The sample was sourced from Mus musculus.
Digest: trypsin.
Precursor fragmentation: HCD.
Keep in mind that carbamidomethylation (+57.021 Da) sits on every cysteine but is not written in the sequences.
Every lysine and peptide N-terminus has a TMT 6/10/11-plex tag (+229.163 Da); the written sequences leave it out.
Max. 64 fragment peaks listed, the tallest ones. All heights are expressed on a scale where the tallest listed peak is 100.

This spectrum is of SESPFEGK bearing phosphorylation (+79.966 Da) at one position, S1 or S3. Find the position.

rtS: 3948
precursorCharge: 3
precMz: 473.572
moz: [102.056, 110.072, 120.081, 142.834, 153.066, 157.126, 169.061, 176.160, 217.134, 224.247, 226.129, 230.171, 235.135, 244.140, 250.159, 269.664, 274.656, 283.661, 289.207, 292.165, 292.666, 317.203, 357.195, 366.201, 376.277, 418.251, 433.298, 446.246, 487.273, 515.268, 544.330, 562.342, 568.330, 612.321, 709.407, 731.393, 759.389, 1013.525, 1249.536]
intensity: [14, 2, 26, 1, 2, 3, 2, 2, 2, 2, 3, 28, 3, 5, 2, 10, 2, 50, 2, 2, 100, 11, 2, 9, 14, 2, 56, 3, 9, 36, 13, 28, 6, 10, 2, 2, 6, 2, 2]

The site of modification is S3; the peptide is SES(+79.97)PFEGK. Supporting ion data: b1 at 317.203 and b2 at 446.246. Fit: S3, not S1.

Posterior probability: 99%
Ions assigned:
- immonium E, 102.056
- immonium F, 120.081
- whole tag, 230.171
- a1, 289.207
- b1, 317.203
- y1, 376.277
- a2, 418.251
- y2, 433.298
- b2, 446.246
- b3-H3PO4, 515.268
- y3-H2O, 544.330
- y3, 562.342
- b4-H3PO4, 612.321
- y4, 709.407
- b5-H3PO4, 759.389